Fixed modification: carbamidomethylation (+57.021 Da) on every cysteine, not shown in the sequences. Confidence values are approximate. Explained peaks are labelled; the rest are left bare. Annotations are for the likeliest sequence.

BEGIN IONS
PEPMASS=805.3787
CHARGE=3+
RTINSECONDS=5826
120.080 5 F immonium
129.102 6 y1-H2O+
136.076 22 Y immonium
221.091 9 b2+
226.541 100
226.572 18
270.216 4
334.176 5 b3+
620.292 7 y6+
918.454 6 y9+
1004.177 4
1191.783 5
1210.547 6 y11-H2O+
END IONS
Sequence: YGLYEVFKDAYM[Oxidation]NLAGEEASK - tentative, 60%; alternatively another sequence or form - tentative, 40%

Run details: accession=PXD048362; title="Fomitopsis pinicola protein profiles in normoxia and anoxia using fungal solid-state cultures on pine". Biological source: Fomitopsis pinicola. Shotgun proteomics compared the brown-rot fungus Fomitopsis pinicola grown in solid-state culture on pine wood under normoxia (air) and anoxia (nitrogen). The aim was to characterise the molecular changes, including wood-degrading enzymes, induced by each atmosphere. The proteins underwent trypsin digestion. The instrument in this experiment was Orbitrap Exploris 480.